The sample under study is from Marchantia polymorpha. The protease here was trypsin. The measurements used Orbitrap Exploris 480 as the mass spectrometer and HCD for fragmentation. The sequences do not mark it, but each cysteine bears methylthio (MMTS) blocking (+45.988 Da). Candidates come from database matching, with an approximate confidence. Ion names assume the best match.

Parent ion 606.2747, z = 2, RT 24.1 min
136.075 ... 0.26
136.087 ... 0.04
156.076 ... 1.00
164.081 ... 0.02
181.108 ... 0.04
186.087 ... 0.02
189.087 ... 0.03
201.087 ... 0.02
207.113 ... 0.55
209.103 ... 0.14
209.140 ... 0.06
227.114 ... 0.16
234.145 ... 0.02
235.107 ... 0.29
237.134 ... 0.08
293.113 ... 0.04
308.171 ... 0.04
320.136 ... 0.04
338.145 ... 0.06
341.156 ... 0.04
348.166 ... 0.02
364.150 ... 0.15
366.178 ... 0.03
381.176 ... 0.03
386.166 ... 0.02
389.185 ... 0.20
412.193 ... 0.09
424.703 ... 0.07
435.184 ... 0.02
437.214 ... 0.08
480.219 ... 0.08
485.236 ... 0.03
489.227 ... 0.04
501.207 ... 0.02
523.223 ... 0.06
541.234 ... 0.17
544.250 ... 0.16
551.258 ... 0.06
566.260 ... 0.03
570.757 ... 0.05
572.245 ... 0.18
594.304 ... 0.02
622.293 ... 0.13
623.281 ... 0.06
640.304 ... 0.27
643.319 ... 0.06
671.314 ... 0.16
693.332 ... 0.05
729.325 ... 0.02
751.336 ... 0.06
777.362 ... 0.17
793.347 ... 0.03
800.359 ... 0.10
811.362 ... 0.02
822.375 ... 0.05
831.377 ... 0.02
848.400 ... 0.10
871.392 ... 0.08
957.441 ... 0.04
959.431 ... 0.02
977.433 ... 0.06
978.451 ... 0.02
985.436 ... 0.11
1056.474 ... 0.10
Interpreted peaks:
| m/z | ion |
|---|---|
| 156.076 | y1 +H |
| 227.114 | y2 +A |
| 341.156 | y3 +N |
| 412.193 | y4 +A |
| 541.234 | y5 +E |
| 640.304 | y6 +V |
| 777.362 | y7 +H |
| 389.185 | y7^2 |
| 848.400 | y8 +A |
| 424.703 | y8^2 |
| 977.433 | y9 +E |
| 489.227 | y9^2 |
| 570.757 | y10^2 +Y |
| 235.107 | b2 +AY |
| 364.150 | b3 +E |
| 435.184 | b4 +A |
| 572.245 | b5 +H |
| 671.314 | b6 +V |
| 800.359 | b7 +E |
| 871.392 | b8 +A |
| 985.436 | b9 +N |
| 1056.474 | b10 +A |
| 209.103 | y2-18 |
| 523.223 | y5-18 |
| 622.293 | y6-18 |
| 623.281 | y6-17 |
| 831.377 | y8-17 |
| 959.431 | y9-18 |
| 480.219 | y9-18^2 |
| 207.113 | a2 |
| 544.250 | a5 |
| 643.319 | a6 |
| 957.441 | a9 |
| 186.087 | int(AN) |
| 201.087 | int(EA) |
| 209.140 | int(HV-28) |
| 237.134 | int(HV) |
| 293.113 | int(YE) |
| 308.171 | int(AHV) |
| 320.136 | int(EAH-18) |
| 338.145 | int(EAH) |
| 348.166 | int(HVE-18) |
| 366.178 | int(HVE) |
| 386.166 | int(EANA) |
| 437.214 | int(EAHV) |
| 501.207 | int(YEAH) |
| 136.075 | imm. Y |
Leading candidate: AYEAHVEANAH, 0.99
Theoretical neutral mass: 1210.5367 Da
Matched intensity: 91%
Bond coverage: 10 of 10
Source protein: Glycine cleavage system H protein (AXG93_1356s1060, A0A176WRY6)
Location: 155-165
Taxon: Marchantia polymorpha
Neutral mass: 1210.535 Da
Residues whose order the peaks leave open: none